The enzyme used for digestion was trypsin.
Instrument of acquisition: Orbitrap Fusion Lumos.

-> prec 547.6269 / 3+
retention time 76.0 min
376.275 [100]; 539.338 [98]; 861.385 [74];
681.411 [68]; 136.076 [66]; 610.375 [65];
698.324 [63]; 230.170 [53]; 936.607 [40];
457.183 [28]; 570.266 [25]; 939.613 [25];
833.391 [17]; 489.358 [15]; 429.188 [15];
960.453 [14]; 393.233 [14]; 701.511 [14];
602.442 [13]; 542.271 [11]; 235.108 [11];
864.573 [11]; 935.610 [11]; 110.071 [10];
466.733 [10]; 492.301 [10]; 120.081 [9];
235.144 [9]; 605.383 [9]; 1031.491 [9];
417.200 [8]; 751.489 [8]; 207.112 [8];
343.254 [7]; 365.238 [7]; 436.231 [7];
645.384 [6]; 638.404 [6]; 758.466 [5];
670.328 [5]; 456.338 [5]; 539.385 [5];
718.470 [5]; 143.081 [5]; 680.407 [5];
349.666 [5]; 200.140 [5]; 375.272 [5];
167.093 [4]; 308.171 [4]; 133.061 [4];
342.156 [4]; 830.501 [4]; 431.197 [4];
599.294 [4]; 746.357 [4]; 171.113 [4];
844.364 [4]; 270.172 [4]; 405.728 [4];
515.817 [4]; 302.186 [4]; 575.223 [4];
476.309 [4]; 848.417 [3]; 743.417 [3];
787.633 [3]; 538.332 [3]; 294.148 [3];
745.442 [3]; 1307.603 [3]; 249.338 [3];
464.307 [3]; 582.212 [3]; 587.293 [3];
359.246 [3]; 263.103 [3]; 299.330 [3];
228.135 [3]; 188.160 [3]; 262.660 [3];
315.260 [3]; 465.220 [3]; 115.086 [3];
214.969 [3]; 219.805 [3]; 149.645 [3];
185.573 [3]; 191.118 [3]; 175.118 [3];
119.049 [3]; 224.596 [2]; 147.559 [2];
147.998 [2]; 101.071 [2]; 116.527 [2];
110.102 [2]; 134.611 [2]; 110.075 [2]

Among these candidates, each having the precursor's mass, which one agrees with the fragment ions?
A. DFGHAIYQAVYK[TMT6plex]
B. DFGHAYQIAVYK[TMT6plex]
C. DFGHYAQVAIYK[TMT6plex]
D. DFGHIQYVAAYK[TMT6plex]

D - DFGHIQYVAAYK[TMT6plex].

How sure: secure, 99%
Peaks accounted for: 376.275: y1, 539.338: y2, 270.172: y2++, 610.375: y3, 681.411: y4, 263.103: b2, 457.183: b4, 570.266: b5, 698.324: b6, 349.666: b6++, 861.385: b7, 431.197: b7++, 960.453: b8, 1031.491: b9, 359.246: y1-NH3, 844.364: b7-NH3, 235.108: a2, 429.188: a4, 542.271: a5, 670.328: a6, 833.391: a7, 115.086: int. AA-CO, 143.081: int. AA, 171.113: int. VA, 308.171: int. GHI, 342.156: int. FGH, 436.231: int. GHIQ, 101.071: immonium Q, 110.071: immonium H, 120.081: immonium F, 136.076: immonium Y, 230.170: whole tag